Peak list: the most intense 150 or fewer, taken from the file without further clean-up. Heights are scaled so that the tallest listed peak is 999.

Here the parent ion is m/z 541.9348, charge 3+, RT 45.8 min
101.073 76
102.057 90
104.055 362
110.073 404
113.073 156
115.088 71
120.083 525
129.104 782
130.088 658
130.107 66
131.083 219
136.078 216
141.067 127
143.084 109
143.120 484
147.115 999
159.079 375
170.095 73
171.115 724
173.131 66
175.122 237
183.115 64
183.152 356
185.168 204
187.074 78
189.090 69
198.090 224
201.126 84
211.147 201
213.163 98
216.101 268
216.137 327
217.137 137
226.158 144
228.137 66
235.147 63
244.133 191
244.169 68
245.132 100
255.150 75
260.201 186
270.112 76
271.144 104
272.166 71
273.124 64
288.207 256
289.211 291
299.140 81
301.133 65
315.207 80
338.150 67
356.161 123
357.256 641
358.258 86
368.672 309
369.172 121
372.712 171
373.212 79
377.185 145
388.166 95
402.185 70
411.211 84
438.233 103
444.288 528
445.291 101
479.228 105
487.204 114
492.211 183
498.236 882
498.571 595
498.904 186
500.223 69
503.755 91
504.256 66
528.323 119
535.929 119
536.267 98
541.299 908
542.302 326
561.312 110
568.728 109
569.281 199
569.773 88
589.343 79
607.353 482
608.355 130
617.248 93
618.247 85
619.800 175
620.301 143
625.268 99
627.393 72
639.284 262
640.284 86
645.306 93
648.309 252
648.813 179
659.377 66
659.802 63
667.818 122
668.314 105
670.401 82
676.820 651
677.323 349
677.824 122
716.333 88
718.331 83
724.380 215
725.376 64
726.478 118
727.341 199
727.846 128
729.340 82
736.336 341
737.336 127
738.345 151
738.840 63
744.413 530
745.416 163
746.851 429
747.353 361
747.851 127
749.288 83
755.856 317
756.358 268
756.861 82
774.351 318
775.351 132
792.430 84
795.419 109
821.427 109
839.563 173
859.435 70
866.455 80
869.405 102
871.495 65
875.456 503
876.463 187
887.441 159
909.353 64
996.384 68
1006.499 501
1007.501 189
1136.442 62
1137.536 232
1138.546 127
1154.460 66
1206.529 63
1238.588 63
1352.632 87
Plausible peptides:
- LGTGGTMMMHYSPLK - very high, 99%
Modifications: none
Monoisotopic mass: 1622.7619 Da
Precursor mass error: +12.7 ppm
Intensity explained: 57%
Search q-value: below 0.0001
Precursor neutral mass: 1622.783 Da
Residues whose order the peaks leave open: none
Assignments:
| m/z | ion |
|---|---|
| 104.055 | M immonium |
| 110.073 | H immonium |
| 129.104 | y1-H2O+ |
| 130.088 | y1-NH3+ |
| 130.107 | y1-H2O+ M+1 |
| 131.083 | internal-GT-CO |
| 136.078 | Y immonium |
| 141.067 | internal-GT-H2O |
| 143.120 | a2+ |
| 147.115 | y1+ |
| 159.079 | internal-GT |
| 171.115 | b2+ |
| 183.152 | internal-PL-CO |
| 198.090 | internal-GTG-H2O |
| 211.147 | internal-PL |
| 216.101 | internal-GTG |
| 244.169 | a3+ |
| 260.201 | y2+ |
| 272.166 | b3+ |
| 273.124 | internal-GTGG |
| 301.133 | internal-HY |
| 357.256 | y3+ |
| 358.258 | y3+ M+1 |
| 372.712 | y6++ |
| 373.212 | y6++ M+1 |
| 388.166 | internal-HYS |
| 438.233 | y7++ |
| 444.288 | y4+ |
| 445.291 | y4+ M+1 |
| 500.223 | b10-H2O++ |
| 503.755 | y8++ |
| 504.256 | y8++ M+1 |
| 535.929 | parent-H2O+++ |
| 536.267 | parent-H2O+++ M+1 |
| 569.281 | y9++ |
| 589.343 | y5-H2O+ |
| 607.353 | y5+ |
| 608.355 | y5+ M+1 |
| 619.800 | y10++ |
| 620.301 | y10++ M+1 |
| 625.268 | b12-H2O++ |
| 648.309 | y11++ |
| 648.813 | y11++ M+1 |
| 667.818 | y12-H2O++ |
| 668.314 | y12-H2O++ M+1 |
| 676.820 | y12++ |
| 677.323 | y12++ M+1 |
| 677.824 | y12++ M+2 |
| 727.341 | y13++ |
| 727.846 | y13++ M+1 |
| 744.413 | y6+ |
| 745.416 | y6+ M+1 |
| 746.851 | y14-H2O++ |
| 747.353 | y14-H2O++ M+1 |
| 747.851 | y14-H2O++ M+2 |
| 755.856 | y14++ |
| 756.358 | y14++ M+1 |
| 756.861 | y14++ M+2 |
| 875.456 | y7+ |
| 876.463 | y7+ M+1 |
| 1006.499 | y8+ |
| 1007.501 | y8+ M+1 |
| 1137.536 | y9+ |
| 1138.546 | y9+ M+1 |
| 1238.588 | y10+ |
| 1352.632 | y12+ |

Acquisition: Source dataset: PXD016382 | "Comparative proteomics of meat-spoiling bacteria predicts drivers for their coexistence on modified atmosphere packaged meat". Cleaved with trypsin. Tandem mass spectra were obtained on Q Exactive HF-X by means of HCD fragmentation.